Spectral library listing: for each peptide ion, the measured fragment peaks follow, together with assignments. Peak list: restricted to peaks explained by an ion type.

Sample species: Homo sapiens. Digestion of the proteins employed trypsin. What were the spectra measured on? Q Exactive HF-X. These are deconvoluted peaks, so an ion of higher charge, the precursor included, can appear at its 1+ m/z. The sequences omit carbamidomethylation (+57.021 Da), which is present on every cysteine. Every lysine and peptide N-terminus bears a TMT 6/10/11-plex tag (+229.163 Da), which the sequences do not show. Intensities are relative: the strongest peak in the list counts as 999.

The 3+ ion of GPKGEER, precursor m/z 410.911
102.055 35 imm E
112.087 43 imm R-NH3
158.092 44 y1-NH3+
175.119 223 y1+
230.170 124 tag ion
287.136 18 y2-NH3+
287.192 43 b1+
304.161 251 y2+
490.225 21 y4+
713.508 33 a3+
741.502 53 b3+
798.524 76 b4+
899.571 159 a5+
927.566 257 b5+
944.536 55 y6+
1028.607 58 a6+
1056.617 58 b6+
1230.720 999 precursor+
Assignment confidence: 0.98

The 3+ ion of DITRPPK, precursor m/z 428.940
112.087 66 imm R-NH3
230.170 623 tag ion
345.197 194 b1+
376.275 370 y1+
405.268 159 y5-H2O++
458.281 137 b2+
473.328 334 y2+
570.381 361 y3+
687.435 58 a4+
698.403 72 b4-NH3+
715.429 153 b4+
940.613 198 y6+
1284.803 999 precursor+
Assignment confidence: 0.99

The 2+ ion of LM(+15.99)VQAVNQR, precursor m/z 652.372
112.087 91 imm R-NH3
158.092 120 y1-NH3+
175.119 681 y1+
230.170 999 tag ion
315.259 304 a1+
343.254 348 b1+
400.194 138 y3-NH3+
417.220 163 y3+
426.291 129 b2-CH4SO+
715.384 94 y6+
724.456 226 b5-CH4SO+
814.453 127 y7+
823.524 120 b6-CH4SO+
897.491 324 y8-CH4SO+
Assignment confidence: 0.99

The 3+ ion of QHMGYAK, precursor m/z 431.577
104.053 445 imm M
110.071 321 imm H
136.076 188 imm Y
230.170 999 tag ion
248.148 192 b2++
330.234 115 a1+
358.228 432 b1+
376.275 268 y1+
447.313 341 y2+
467.292 153 a2+
495.288 538 b2+
667.398 292 y4+
683.349 196 b4+
Assignment confidence: 0.99